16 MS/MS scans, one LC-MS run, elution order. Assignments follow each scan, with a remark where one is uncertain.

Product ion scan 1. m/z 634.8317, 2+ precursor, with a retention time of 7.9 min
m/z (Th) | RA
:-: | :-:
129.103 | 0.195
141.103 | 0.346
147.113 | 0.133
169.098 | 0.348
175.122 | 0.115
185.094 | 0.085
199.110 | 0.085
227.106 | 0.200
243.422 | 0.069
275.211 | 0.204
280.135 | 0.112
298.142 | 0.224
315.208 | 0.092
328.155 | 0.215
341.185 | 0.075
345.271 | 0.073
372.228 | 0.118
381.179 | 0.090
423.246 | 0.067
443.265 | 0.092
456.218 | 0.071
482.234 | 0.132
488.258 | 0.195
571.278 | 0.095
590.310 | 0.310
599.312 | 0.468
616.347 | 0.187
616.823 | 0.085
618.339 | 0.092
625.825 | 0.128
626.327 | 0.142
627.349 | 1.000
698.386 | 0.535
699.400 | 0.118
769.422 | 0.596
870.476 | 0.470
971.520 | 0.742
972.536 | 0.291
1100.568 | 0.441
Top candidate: APETTAAPSAGPAK
Conf.: 99%
Elemental formula: C54H89N15O20
From protein: Protein HflK (hflK, A0A4P6HPJ5)
Protein positions: 351-364
Explained peaks:
y7	627.35
y11	971.52
y9	769.42
y8	698.39
y10	870.48
y13^2+	599.31
y12	1100.57
b2	169.10
a2	141.10
y13-H2O^2+	590.31
b3	298.14
int PET	328.16
int PE	227.11
y1-H2O	129.10
p-NH3^2+	626.33
y1	147.11
b5-H2O	482.23
p-H2O^2+	625.83
y4	372.23
b3-H2O	280.14
b6	571.28
y5	443.27
y3	315.21
b4-H2O	381.18
int PE-CO	199.11
int PS	185.09
y8-NH3^2+	341.19

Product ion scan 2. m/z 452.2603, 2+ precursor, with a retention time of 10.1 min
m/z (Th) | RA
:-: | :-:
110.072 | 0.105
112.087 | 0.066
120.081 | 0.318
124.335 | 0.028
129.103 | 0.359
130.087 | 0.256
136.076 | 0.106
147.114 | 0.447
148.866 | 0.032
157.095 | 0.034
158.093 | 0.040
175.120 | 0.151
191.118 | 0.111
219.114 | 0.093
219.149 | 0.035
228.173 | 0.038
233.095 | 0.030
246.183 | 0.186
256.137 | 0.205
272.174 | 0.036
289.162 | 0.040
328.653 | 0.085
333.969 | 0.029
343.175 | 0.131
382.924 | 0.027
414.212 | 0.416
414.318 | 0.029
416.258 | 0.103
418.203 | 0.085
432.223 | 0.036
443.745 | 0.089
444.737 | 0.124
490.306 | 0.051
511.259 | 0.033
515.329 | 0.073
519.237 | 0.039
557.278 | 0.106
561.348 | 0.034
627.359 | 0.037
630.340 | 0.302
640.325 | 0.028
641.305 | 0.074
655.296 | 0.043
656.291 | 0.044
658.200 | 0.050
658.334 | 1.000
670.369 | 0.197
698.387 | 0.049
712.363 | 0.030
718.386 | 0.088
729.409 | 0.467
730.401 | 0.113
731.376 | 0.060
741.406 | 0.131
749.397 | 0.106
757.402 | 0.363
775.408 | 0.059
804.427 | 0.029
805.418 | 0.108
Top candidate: RADAPFVK
Conf.: 98%
Elemental formula: C41H66N12O11
From protein: Sigma-54-dependent Fis family transcriptional regulator (C3Y92_04970, A0A4P6HHX0)
Protein positions: 189-196
Explained peaks:
b6	658.33
a7	729.41
y1	147.11
b4	414.21
b7	757.40
y1-H2O	129.10
immonium F	120.08
a6	630.34
y1-NH3	130.09
b5^2+	256.14
y2	246.18
b3	343.18
p-NH3^2+	443.75
b6-NH3	641.31
immonium R-NH3	112.09
y4	490.31
y2-H2O	228.17
y5	561.35
b6-H2O	640.33

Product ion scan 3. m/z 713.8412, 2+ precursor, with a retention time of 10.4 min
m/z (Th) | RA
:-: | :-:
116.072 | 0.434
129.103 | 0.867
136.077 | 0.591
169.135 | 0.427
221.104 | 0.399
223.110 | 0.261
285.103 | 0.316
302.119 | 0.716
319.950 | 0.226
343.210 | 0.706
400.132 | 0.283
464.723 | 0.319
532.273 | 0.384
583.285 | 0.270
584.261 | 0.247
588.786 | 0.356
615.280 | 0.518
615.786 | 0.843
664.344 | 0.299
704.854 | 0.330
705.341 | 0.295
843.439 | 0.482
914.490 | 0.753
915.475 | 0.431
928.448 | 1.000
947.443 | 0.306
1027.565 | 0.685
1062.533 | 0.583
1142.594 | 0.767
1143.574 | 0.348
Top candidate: M[+15.9949]HDLASENAVPAR
Conf.: 90%
Elemental formula: C58H95N19O21S
From protein: Histidine kinase (C3Y92_11195, A0A4P6HKJ5)
Protein positions: 1-13
Explained peaks:
y11	1142.59
y9	914.49
y3	343.21
y10	1027.57
y8	843.44
b2-CH4SO	221.10
p-H2O^2+	704.85
b2	285.10
p-NH3^2+	705.34
b3	400.13
b5	584.26

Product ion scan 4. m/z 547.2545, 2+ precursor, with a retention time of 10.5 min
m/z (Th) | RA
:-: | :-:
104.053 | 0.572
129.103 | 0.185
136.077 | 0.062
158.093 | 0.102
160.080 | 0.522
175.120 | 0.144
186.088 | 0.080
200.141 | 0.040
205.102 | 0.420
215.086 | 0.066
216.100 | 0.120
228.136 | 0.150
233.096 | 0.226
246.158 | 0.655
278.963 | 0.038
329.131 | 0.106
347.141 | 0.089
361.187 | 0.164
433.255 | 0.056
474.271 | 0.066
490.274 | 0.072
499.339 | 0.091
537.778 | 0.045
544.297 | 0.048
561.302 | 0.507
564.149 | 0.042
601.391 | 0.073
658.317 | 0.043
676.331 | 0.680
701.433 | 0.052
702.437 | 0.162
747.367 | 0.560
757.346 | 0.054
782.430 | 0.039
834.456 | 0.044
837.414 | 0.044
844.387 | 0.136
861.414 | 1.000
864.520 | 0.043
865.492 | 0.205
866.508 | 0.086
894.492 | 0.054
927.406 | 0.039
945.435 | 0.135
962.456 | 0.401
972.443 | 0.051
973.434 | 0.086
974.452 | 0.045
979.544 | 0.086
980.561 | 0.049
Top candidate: MTNADSIDAR
Conf.: 99%
Elemental formula: C42H72N14O18S
From protein: Ribose 5-phosphate isomerase A (C3Y92_19345, A0A4P6HPP7)
Protein positions: 1-10
Explained peaks:
y8	861.41
y6	676.33
y2	246.16
immonium M	104.05
y7	747.37
y5	561.30
a2	205.10
y9	962.46
b2	233.10
y3	361.19
y1	175.12
y8-NH3	844.39
y9-NH3	945.44
int TN	216.10
b3-H2O	329.13
y1-NH3	158.09
b3	347.14
int NA	186.09
b2-H2O	215.09
y4	474.27
y6-H2O	658.32

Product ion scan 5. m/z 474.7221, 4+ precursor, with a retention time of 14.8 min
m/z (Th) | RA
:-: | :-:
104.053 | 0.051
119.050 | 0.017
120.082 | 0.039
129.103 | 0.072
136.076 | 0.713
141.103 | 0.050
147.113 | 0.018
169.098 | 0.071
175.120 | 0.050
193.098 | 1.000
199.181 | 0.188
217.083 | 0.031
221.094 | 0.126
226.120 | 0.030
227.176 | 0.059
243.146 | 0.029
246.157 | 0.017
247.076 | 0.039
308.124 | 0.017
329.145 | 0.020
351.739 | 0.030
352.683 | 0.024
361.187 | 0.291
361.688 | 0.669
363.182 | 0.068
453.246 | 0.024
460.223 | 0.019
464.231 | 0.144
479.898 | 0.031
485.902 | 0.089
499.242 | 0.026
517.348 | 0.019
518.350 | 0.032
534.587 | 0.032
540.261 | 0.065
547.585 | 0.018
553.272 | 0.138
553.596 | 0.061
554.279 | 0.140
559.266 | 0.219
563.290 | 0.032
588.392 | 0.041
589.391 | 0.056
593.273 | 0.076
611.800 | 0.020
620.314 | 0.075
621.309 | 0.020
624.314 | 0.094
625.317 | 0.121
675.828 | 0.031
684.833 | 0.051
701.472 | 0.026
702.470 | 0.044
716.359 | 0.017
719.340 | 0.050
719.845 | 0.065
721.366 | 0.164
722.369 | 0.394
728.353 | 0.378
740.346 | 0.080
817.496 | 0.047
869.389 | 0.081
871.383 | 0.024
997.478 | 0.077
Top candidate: GYGYSENKKEFETGMR
Conf.: 99%
Elemental formula: C82H122N22O28S
From protein: Chemotaxis protein (C3Y92_12585, A0A4P6HLF4)
Protein positions: 69-84
Explained peaks:
a2	193.10
immonium Y	136.08
y12^2+	728.35
y14^3+	559.27
y4	464.23
y9-H2O^2+	554.28
b2	221.09
y12^3+	485.90
y7	869.39
y6	740.35
y8	997.48
y5	593.27
y10^2+	620.31
y3	363.18
y13^3+	540.26
y12-NH3^2+	719.85
y11^2+	684.83
immonium M	104.05
y1	175.12
y12-H2O^2+	719.34
immonium F	120.08
y9^2+	563.29
y11-H2O^2+	675.83
int SE	217.08
int NK	243.15
y8^2+	499.24
y10-NH3^2+	611.80
int GYS	308.12

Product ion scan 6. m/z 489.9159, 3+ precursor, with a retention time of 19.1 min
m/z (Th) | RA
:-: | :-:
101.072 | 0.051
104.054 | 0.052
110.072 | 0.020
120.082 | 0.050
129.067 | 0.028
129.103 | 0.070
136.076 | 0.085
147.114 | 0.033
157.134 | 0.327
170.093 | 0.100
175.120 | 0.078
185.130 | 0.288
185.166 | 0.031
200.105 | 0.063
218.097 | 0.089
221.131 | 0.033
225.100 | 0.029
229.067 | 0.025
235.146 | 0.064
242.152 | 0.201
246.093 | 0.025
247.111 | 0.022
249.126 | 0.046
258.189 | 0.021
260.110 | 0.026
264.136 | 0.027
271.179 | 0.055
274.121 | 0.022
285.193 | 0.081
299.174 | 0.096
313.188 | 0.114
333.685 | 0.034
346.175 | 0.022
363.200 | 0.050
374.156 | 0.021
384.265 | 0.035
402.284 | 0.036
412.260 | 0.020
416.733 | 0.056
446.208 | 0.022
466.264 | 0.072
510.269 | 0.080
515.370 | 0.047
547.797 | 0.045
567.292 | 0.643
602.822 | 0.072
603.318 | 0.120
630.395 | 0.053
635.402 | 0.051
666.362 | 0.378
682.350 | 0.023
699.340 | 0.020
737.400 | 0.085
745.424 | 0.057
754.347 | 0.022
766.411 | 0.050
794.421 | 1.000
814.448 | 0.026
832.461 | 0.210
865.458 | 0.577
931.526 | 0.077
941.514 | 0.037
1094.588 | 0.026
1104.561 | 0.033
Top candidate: NMQYVSDDLVRK
Conf.: 99%
Elemental formula: C62H102N18O21S
From protein: LysM domain-containing protein (C3Y92_01090, A0A4P6HG40)
Protein positions: 34-45
Explained peaks:
y7	832.46
y10-NH3^2+	603.32
a2	218.10
immonium Y	136.08
y8	931.53
y10-H2O^2+	602.82
y8^2+	466.26
y1-H2O	129.10
y6	745.42
y7^2+	416.73
y5	630.40
immonium M	104.05
immonium Q	101.07
y4	515.37
y9^2+	547.80
y3	402.28
y1	147.11
y9	1094.59
y7-H2O	814.45
b2	246.09
b2-NH3	229.07
b3	374.16
y4^2+	258.19
Probably co-isolated: IAGAVGFSTR [z=2] - y1 175.12, b2 185.13, b3 242.15, b4 313.19, y3 363.20, b5 412.26, y4 510.27, y5 567.29, y6 666.36, y7 737.40, y8 794.42, y9 865.46

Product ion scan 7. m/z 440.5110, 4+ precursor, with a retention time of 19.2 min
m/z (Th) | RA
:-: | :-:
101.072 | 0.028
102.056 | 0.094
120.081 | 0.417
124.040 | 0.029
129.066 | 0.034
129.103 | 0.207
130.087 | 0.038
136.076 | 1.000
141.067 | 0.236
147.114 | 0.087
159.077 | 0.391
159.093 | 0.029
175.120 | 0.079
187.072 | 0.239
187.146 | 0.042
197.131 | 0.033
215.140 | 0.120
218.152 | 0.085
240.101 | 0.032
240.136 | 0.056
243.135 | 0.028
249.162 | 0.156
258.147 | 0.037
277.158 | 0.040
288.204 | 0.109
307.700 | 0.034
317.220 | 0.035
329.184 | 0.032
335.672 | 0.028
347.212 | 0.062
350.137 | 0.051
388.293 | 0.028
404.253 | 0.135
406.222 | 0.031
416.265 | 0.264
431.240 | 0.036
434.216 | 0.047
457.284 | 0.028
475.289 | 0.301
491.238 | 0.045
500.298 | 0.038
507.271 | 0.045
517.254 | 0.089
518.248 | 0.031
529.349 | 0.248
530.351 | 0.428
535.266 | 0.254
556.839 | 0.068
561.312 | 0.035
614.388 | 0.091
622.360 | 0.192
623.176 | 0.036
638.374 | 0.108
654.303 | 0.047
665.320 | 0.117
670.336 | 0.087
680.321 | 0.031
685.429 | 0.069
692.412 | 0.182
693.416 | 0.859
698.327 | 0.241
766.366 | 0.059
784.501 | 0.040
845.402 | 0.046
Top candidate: LEQIYAEKVAPELKK
Conf.: 90%
Elemental formula: C81H135N19O24
From protein: Large ribosomal subunit protein uL5 (rplE, A0A4P6HML8)
Protein positions: 4-18
Explained peaks:
immonium Y	136.08
y1-H2O	129.10
a2	215.14
y11^2+	638.37
immonium E	102.06
y5	614.39
y1	147.11
y6	685.43
y10^2+	556.84
y7	784.50
y1-NH3	130.09
y5^2+	307.70
int AEK	329.18
y3	388.29
immonium Q	101.07
b2	243.14
Probably co-isolated: NRYTYFASVAK [z=3] - y2 218.15, y3 317.22, y4 404.25, b3 434.22, y5 475.29, b4 535.27, y6 622.36, b5 698.33, b6 845.40

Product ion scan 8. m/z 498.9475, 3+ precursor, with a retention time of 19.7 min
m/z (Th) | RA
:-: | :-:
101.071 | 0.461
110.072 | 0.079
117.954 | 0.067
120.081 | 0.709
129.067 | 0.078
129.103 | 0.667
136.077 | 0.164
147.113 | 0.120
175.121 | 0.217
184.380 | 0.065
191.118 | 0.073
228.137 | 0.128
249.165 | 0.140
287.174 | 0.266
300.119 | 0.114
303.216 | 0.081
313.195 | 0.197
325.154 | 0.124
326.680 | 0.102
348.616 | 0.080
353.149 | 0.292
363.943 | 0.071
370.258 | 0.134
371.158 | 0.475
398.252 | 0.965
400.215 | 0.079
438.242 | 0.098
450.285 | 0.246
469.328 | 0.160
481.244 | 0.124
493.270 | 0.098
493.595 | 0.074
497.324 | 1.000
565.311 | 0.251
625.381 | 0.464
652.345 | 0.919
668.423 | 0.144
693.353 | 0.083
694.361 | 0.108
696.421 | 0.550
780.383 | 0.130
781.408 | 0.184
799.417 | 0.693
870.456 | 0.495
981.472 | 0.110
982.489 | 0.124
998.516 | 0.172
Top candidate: RAAVVQAFSDFKR
Conf.: 99%
Elemental formula: C67H107N21O18
From protein: Alcohol dehydrogenase (C3Y92_10025, A0A4P6HLS0)
Protein positions: 326-338
Explained peaks:
b5	497.32
b4	398.25
y5	652.35
immonium F	120.08
y6	799.42
b7	696.42
y7	870.46
b6	625.38
immonium Q	101.07
y4	565.31
y3	450.29
y1	175.12
b6^2+	313.20
y6-H2O	781.41
y8	998.52
a5	469.33
a7	668.42
b5^2+	249.17
a4	370.26
int VQ	228.14
y5^2+	326.68
p-NH3^3+	493.27
y2	303.22
y6^2+	400.22
b4-NH3^2+	191.12

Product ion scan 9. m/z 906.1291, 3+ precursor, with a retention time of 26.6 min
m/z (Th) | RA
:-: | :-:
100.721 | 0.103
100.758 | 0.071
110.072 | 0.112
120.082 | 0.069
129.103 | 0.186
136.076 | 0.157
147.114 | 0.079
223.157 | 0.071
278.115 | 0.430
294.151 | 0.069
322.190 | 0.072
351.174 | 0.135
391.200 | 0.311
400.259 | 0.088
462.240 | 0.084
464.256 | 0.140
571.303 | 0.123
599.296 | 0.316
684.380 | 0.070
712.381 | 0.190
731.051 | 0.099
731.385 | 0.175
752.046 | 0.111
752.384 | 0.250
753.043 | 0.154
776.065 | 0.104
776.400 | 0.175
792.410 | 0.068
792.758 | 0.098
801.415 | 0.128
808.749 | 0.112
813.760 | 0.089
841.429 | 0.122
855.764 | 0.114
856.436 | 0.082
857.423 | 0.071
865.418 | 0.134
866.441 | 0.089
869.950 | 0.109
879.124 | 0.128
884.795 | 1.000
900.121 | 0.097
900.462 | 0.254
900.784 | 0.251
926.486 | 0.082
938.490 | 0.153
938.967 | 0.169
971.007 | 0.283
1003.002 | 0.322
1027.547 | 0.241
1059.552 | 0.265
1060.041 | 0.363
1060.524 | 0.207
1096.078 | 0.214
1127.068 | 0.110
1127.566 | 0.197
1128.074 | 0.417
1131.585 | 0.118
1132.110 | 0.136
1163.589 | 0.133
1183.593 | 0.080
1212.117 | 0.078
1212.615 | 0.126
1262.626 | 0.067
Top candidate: YNLAHIESGAIFREHIGGGTELGM[+15.9949]K
Conf.: 99%
Elemental formula: C119H186N34O37S
From protein: Adenylate kinase (adk, A0A4P6I2T3)
Protein positions: 24-48
Explained peaks:
p-CH4SO^3+	884.80
b2	278.12
y21^2+	1128.07
y19^2+	1003.00
b5	599.30
b3	391.20
y19-CH4SO^2+	971.01
y20^2+	1059.55
p-NH3^3+	900.46
y20-CH4SO^2+	1027.55
y21-CH4SO^2+	1096.08
b21^2+ isotope	1127.57
b6	712.38
y1-H2O	129.10
y22^3+ isotope	776.40
immonium Y	136.08
y18^2+	938.49
y4	464.26
y3	351.17
y9	865.42
y22^2+	1163.59
b14^2+	801.42
b23^2+ isotope	1212.62
a5	571.30
b7	841.43
immonium H	110.07
b21^2+	1127.07
b15^2+	869.95
y22^3+	776.07
p-H2O^3+	900.12
y16^2+	866.44
y23^3+	813.76
y4-CH4SO	400.26
b4	462.24
b16^2+	926.49
b22^2+	1183.59
y1	147.11
b23^2+	1212.12
int LAH	322.19
y2	294.15
immonium F	120.08
b14-H2O^2+	792.41

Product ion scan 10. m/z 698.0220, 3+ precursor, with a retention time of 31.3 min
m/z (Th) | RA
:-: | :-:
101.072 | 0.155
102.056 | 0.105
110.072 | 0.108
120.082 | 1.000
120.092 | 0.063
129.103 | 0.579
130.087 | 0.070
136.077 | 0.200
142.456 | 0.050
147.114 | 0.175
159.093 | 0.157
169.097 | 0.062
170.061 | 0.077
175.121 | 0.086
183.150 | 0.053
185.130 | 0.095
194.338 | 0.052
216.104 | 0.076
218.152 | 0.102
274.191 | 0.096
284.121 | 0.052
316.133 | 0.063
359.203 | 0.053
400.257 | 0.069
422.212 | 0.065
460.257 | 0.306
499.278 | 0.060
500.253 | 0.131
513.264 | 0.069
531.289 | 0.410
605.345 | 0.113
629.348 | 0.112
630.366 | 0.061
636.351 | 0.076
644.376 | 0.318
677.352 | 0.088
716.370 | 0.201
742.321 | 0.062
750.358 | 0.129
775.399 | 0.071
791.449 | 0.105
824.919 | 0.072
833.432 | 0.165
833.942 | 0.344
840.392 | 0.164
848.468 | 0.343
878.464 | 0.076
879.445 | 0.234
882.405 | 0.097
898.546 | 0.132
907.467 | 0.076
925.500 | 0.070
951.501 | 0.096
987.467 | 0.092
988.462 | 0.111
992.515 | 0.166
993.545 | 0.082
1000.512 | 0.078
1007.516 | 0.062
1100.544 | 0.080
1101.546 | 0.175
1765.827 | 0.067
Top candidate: DRDLPNEFILYSGNVSPR
Conf.: 99%
Elemental formula: C92H142N26O30
From protein: Glycosyltransferase family 1 protein (C3Y92_12110, A0A4V0YQY5)
Protein positions: 185-202
Explained peaks:
immonium F	120.08
y8	879.45
y7	716.37
immonium Y	136.08
y9	992.52
b7	840.39
b4	500.25
y6	629.35
immonium E	102.06
b8	987.47
y1	175.12
b9	1100.54
y3	359.20
Probably co-isolated: AEGKNPLTIDSKAPAGDFQGFLAGEVR [z=4] - y2 274.19, y4 460.26, y6 644.38, y7 791.45, y8 848.47

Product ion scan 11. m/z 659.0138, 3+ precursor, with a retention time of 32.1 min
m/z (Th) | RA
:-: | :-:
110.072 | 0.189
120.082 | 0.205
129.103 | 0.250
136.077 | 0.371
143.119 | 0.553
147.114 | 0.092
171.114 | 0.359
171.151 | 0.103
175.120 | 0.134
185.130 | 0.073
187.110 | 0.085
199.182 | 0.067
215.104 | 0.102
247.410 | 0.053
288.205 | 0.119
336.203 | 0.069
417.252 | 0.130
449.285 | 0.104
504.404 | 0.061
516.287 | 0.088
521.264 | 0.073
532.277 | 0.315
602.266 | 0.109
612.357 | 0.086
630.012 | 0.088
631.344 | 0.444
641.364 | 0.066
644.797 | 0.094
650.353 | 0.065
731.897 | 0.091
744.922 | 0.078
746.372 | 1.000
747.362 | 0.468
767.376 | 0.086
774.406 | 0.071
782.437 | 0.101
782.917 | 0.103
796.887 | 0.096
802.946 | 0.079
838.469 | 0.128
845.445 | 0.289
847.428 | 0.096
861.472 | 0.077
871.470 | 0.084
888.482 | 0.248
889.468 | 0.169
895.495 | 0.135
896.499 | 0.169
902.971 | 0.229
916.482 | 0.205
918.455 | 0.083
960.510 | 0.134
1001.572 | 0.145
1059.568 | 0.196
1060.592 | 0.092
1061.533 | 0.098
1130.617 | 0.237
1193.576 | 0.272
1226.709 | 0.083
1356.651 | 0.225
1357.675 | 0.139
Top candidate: AVIVVHYGGYAVDVDELR
Conf.: 90%
Elemental formula: C90H139N23O27
From protein: DegT/DnrJ/EryC1/StrS family aminotransferase (C3Y92_20070, A0A4P6HR03)
Protein positions: 137-154
Explained peaks:
y6	746.37
a2	143.12
y13^2+	747.36
y5	631.34
immonium Y	136.08
b2	171.11
y4	532.28
y7	845.45
y11	1193.58
b11	1130.62
y16^2+	902.97
y12	1356.65
y8	916.48
b10	1059.57
immonium H	110.07
b9	896.50
y1	175.12
y3	417.25
y2	288.21
int VD	215.10
y9-H2O	1061.53
y14^2+	796.89
int VD-CO	187.11
int VVH	336.20

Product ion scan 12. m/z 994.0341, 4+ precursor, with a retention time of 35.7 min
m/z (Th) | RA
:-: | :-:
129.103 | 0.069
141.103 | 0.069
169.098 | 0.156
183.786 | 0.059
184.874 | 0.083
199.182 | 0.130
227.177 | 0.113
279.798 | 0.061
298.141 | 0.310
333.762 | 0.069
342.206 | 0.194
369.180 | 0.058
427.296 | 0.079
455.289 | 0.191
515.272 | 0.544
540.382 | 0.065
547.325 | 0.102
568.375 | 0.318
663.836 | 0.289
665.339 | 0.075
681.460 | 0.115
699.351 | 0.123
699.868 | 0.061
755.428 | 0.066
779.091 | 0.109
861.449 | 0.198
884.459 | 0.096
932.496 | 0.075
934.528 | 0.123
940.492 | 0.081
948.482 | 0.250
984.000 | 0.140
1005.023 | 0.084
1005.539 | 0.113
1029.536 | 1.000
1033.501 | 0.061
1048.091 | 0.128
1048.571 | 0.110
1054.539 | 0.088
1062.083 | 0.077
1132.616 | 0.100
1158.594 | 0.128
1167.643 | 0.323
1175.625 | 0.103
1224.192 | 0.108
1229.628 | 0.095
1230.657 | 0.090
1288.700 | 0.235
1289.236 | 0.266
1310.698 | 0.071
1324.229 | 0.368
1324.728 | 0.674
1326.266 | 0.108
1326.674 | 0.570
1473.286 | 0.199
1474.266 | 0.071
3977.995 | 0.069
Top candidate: LLDLLLPESQRPSHGPIPMPAAIEAPAEPAGEQGLTTR
Conf.: 90%
Elemental formula: C175H286N48O55S
From protein: ATP-dependent protease ATPase subunit HslU (hslU, A0A4P6HGV7)
Protein positions: 132-169
Explained peaks:
y10	1029.54
b25^2+ isotope	1324.73
y13	1326.67
y10^2+	515.27
b25^2+	1324.23
b22^2+	1167.64
b5	568.38
int EAP	298.14
y13^2+	663.84
b24^2+	1288.70
y8	861.45
b3	342.21
b4	455.29
int PA	169.10
a2	199.18
b19^2+	1048.09
y11	1158.59
y14^2+	699.35
b6	681.46
b2	227.18
b23^2+	1224.19
y5	547.33
y12	1229.63
a4	427.30
y9	932.50
int PA-CO	141.10
a5	540.38
int EAPA	369.18

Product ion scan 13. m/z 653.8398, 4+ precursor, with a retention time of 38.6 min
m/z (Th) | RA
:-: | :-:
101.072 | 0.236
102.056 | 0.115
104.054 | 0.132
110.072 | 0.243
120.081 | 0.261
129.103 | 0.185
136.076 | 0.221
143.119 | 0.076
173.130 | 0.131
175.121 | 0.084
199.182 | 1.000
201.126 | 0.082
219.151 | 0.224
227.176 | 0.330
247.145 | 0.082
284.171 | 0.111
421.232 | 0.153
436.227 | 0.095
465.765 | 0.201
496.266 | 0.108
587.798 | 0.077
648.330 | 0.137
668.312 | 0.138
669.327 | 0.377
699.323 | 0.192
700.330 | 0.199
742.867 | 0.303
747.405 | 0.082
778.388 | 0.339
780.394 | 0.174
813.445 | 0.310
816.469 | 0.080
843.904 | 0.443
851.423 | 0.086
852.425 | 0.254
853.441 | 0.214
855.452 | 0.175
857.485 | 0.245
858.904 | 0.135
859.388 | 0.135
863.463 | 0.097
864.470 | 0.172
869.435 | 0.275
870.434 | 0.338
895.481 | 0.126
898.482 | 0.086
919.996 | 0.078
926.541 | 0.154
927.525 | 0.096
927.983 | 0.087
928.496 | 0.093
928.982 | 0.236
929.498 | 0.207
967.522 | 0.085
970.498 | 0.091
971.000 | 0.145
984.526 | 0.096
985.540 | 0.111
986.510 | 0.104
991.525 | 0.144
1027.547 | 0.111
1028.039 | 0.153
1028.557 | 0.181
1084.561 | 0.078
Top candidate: KVTAAAVDGIMAFYEDGLETAQRR
Conf.: 90%
Elemental formula: C113H182N32O37S
From protein: Peptidyl-tRNA hydrolase (pth, A0A4P6HM29)
Protein positions: 174-197
Explained peaks:
y14^2+	843.90
y11^2+	669.33
y13^2+	778.39
b17^2+	870.43
b9	813.45
y12^2+	742.87
immonium F	120.08
immonium Q	101.07
immonium Y	136.08
y8^2+	465.77
b10	926.54
immonium M	104.05
immonium E	102.06
y9-H2O	1027.55
y1	175.12
y10^2+	587.80

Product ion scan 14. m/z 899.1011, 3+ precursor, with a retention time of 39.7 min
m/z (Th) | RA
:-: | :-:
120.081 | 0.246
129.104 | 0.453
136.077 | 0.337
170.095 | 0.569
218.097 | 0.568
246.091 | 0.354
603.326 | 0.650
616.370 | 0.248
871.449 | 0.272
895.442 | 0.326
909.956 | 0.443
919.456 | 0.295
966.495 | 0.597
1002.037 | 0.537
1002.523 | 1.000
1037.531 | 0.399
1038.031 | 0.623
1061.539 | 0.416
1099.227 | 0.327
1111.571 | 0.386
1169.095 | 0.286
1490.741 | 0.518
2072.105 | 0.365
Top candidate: NMNDFAAINDVYASYFQKPYPAR
Conf.: 90%
Elemental formula: C123H175N31O36S
From protein: Reactive intermediate/imine deaminase (C3Y92_17135, A0A4V0YR79)
Protein positions: 82-104
Explained peaks:
y5	603.33
y18^2+ isotope	1038.03
y16^2+	966.50
a2	218.10
y12	1490.74
y15^2+	909.96
y18^2+	1037.53
b2	246.09
immonium Y	136.08
immonium F	120.08

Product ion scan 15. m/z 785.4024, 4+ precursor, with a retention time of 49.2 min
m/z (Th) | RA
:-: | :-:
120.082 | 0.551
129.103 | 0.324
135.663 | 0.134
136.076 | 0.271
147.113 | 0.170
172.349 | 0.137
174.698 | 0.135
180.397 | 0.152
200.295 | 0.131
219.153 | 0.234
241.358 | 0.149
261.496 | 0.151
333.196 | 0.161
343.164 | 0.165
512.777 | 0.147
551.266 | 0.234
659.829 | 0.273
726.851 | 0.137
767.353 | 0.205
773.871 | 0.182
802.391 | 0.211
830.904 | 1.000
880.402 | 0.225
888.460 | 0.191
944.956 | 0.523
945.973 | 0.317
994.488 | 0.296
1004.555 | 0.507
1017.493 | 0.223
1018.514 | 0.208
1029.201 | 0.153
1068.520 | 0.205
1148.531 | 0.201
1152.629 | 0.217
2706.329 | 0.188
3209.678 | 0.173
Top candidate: VKNITEYGVFVDLGGLDGLMHITDMSWK
Conf.: 90%
Elemental formula: C142H220N34O42S2
From protein: Small ribosomal subunit protein bS1 (C3Y92_01540, A0A4P6HG13)
Protein positions: 215-242
Explained peaks:
y15^2+	830.90
immonium F	120.08
y17^2+	944.96
b9	1004.56
y1-H2O	129.10
y18^2+	994.49
y11^2+	659.83
immonium Y	136.08
b4-H2O^2+	219.15
y4	551.27
y8	1017.49
y14^2+	802.39
y6	767.35
y9	1148.53
b8-NH3	888.46
y13^2+	773.87
y1	147.11
int DLGG	343.16
y2	333.20

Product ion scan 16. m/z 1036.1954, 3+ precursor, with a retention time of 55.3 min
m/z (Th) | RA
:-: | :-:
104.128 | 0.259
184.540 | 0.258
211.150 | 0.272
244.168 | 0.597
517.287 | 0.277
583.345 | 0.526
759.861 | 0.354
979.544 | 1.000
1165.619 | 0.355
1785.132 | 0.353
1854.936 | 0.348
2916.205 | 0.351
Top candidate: HYFLEISPTDMLAFFEWPAVEPIEPK
Conf.: 60%
Explained peaks:
y9	979.54
y2	244.17
y5	583.35
y10	1165.62
b13^2+	759.86

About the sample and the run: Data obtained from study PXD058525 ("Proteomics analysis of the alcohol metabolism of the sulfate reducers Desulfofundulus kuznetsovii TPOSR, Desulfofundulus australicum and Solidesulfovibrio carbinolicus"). Sample details: material: cells; genotype: wild type; treatment: electron donor: ethanol; dose: 20 mM; medium: sulfate basal medium with cobalt and vitamin B12; time: mid-exponential phase. For digestion, trypsin was used. Instrument used: Orbitrap Exploris 480. Fragmentation used: HCD.